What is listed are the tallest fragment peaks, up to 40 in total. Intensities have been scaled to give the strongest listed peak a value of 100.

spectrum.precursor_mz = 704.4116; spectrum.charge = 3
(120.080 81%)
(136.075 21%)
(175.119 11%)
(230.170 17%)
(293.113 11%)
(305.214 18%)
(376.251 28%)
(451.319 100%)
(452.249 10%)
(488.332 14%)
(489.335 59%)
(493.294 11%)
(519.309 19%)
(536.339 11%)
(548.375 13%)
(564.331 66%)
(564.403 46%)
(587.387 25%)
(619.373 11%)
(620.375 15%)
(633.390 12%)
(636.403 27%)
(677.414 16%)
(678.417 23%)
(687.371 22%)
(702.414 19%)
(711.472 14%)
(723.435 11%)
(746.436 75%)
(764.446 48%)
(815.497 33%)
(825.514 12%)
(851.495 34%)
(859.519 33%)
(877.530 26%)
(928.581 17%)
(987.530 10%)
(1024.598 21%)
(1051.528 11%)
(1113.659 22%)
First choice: (+304.21)-AIFSQFGQILDILVSR
Probability: 0.99
Modifications: a TMTpro tag on the N-terminus | Formula: C92[13C]7H160N22[15N]2O26 | Precursor error: +0.9 ppm | Intensity explained: 36% | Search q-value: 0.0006 | From protein: U1 small nuclear ribonucleoprotein A (Snrpa, Q62189) | Location: 38-53 | Specificity: one end was not made by the enzyme
Matched peaks: y1 (175.119), y5 (587.387), y6 (702.414), y7 (815.497), y8 (928.581), y10 (1113.659), b1 (376.251), b2 (489.335), b3 (636.403), b4 (723.435), b5 (851.495), F immonium (120.080), tag ion (305.214)

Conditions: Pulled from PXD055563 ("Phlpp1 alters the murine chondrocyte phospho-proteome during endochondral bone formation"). The sample material stems from Mus musculus. Recorded for this sample: material: chondrocytes; extract: total protein (unenriched); fraction: 12. Proteins were subjected to digestion with trypsin. The spectra were recorded on Orbitrap Fusion Lumos.